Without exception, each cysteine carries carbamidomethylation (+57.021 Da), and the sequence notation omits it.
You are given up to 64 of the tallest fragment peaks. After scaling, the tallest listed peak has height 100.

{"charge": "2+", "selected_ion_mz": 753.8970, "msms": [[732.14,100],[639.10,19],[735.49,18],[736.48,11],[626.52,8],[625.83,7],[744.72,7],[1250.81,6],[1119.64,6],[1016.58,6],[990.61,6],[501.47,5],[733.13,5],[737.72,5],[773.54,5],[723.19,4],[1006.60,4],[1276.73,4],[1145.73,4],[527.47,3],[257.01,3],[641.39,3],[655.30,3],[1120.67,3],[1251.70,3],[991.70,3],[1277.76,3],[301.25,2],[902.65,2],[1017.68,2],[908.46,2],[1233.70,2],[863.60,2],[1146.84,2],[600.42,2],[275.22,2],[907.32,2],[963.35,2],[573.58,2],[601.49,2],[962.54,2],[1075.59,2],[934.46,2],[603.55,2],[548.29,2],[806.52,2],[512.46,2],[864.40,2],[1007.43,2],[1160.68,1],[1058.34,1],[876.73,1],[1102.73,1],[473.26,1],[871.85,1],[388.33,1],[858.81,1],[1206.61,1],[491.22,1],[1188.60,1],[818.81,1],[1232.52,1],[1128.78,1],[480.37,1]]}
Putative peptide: unidentified
Neutral mass: 1505.779 Da

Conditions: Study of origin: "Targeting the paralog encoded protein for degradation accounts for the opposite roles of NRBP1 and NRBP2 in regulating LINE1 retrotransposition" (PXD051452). This sample is of Homo sapiens origin. Recorded for this sample: strain: MCF-7; material: cells; extract: immunoprecipitate, in-gel trypsin digest. Cleavage enzyme: trypsin. MS2 resolution: low (0.5 m/z tolerance).